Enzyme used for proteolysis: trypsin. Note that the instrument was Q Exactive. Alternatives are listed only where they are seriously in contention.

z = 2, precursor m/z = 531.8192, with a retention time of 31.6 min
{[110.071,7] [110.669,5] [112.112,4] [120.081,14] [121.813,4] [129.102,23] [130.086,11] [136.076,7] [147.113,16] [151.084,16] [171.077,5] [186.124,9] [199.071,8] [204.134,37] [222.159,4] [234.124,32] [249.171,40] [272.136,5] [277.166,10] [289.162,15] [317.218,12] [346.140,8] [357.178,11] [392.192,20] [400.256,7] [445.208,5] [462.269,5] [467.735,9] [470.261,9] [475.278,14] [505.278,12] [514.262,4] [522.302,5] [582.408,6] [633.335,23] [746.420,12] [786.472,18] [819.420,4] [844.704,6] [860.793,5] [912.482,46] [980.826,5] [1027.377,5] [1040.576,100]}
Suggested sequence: (+26.02)-LHDLQLLGK
Probability: 85%
Competing matches: nothing close
Modified residues: an acetaldehyde adduct on the N-terminus | Calculated monoisotopic mass: 1061.6233 Da | Backbone bonds with an ion: 8 of 8 | Taxon: Homo sapiens | Precursor neutral mass: 1061.624 Da | Order not shown by the fragments: none
Labelled peaks: y1+ 147.113, y2+ 204.134, y3+ 317.218, y7+ 786.472, y8++ 462.269, b2+ 277.166, b3+ 392.192, b4+ 505.278, b5+ 633.335, b6+ 746.420, y1-H2O+ 129.102, y1-NH3+ 130.086, y2-H2O+ 186.124, a1+ 112.112, a2+ 249.171, int. DLQ 357.178, int. DLQL 470.261, immonium H 110.071